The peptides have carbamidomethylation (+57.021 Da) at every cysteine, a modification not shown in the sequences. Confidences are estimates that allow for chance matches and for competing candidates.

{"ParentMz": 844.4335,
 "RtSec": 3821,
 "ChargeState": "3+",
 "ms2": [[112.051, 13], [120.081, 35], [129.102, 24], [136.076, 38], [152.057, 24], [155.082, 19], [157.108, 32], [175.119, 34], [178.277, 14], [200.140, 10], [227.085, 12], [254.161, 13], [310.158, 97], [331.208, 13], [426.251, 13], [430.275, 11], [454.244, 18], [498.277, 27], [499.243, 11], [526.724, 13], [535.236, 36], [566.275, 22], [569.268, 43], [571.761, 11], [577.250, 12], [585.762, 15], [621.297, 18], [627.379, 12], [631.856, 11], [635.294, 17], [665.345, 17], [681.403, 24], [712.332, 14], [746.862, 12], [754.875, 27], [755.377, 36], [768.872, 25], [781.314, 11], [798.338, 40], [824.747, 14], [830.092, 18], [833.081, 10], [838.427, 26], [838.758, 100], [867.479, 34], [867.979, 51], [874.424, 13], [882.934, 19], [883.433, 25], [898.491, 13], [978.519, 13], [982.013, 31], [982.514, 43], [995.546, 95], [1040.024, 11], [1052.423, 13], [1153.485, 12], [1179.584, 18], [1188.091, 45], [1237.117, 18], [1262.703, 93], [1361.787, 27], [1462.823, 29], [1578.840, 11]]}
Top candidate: RPAEDNDRDTVPGIPNK[Biotin]VGVR (prob. 90%)
Modifications: biotinylation on K17; Explained intensity: 64%; Protein match: AT-rich interactive domain-containing protein 2 (Arid2, E9Q7E2); Position in protein: 1511-1531; Taxon: Mus musculus
Annotation:
155.082  internal PG
157.108  y1-H2O
175.119  y1
254.161  b2
331.208  y3
430.275  y4
454.244  b4
498.277  y7++
526.724  b9-NH3++
535.236  b9++
566.275  internal PNK[Biotin]
569.268  b5
577.250  b10-NH3++
585.762  b10++
631.856  y10++
635.294  b11++
665.345  internal PNK[Biotin]V
712.332  b13++
768.872  b14++
781.314  b7-NH3
798.338  b7
838.427  parent-H2O+++
838.758  parent-NH3+++
867.479  y14++
867.979  y14++ isotope
874.424  b16++
898.491  y6
978.519  y7-NH3
982.013  y16++
982.514  y16++ isotope
995.546  y7
1153.485  b10-NH3
1179.584  y20-NH3++
1188.091  y20++
1262.703  y10
1462.823  y12

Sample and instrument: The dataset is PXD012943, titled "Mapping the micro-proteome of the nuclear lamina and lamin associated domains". Organism of origin: Mus musculus. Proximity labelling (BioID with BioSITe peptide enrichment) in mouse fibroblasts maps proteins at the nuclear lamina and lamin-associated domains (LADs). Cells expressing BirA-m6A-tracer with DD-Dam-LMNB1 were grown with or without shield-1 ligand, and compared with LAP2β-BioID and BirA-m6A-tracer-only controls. Proteins were cut into peptides with trypsin. Fragmentation was carried out by HCD, with LTQ Orbitrap as the instrument.